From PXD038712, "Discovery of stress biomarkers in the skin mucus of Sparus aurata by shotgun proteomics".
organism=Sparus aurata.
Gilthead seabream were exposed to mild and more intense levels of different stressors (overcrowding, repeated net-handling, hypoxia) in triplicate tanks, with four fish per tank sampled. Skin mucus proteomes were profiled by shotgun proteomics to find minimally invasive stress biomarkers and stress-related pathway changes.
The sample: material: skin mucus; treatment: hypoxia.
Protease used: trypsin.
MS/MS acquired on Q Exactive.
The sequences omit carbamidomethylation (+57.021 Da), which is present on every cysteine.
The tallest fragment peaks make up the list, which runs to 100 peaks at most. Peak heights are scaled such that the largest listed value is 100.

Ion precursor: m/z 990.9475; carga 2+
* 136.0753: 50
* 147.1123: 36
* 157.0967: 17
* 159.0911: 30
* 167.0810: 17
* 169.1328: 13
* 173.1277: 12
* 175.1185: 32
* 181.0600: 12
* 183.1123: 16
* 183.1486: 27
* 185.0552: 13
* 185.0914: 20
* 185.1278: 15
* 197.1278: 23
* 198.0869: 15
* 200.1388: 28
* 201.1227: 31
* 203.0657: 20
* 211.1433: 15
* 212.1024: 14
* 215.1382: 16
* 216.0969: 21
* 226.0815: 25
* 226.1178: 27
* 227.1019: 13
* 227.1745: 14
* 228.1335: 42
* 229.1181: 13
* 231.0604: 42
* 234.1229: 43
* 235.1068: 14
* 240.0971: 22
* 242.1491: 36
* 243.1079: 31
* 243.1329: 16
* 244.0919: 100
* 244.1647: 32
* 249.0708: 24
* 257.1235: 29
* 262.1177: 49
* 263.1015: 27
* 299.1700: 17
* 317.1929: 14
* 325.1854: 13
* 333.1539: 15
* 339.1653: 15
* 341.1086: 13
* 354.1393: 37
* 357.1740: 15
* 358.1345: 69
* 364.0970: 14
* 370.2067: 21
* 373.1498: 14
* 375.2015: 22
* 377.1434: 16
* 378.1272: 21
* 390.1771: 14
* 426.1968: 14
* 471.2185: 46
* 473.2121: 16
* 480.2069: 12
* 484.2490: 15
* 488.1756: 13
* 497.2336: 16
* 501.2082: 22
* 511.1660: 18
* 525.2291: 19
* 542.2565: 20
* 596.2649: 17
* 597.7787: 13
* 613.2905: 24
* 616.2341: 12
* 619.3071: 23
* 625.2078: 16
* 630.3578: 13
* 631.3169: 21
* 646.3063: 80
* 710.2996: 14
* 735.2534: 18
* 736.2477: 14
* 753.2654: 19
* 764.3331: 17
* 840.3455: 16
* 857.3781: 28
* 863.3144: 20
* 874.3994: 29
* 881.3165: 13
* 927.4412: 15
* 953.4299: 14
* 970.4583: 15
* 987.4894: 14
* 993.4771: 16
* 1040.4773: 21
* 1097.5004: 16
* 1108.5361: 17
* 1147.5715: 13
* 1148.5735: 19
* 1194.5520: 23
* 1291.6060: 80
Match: NENLAANFLLQQNFDDD
Reliability: almost certain, 99%
Modified residues: none; Calculated monoisotopic mass: 1979.8861 Da; Precursor error: -2.9 ppm; Cleavages seen: 13 of 16; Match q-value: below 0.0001
Ion assignments: [(249.0708, "y2"), (364.0970, "y3"), (511.1660, "y4"), (625.2078, "y5"), (753.2654, "y6"), (881.3165, "y7"), (244.0919, "b2"), (358.1345, "b3"), (471.2185, "b4"), (542.2565, "b5"), (613.2905, "b6"), (874.3994, "b8"), (987.4894, "b9"), (231.0604, "y2-H2O"), (735.2534, "y6-H2O"), (863.3144, "y7-H2O"), (226.0815, "b2-H2O"), (341.1086, "b3-NH3"), (525.2291, "b5-NH3"), (596.2649, "b6-NH3"), (857.3781, "b8-NH3"), (970.4583, "b9-NH3"), (216.0969, "a2"), (257.1235, "internal AAN"), (299.1700, "internal NLA"), (333.1539, "internal ANF"), (339.1653, "internal ENL-H2O"), (357.1740, "internal ENL"), (370.2067, "internal LQQ"), (375.2015, "internal NFL"), (377.1434, "internal NFD"), (378.1272, "internal FDD"), (390.1771, "internal QNF"), (484.2490, "internal LQQN")]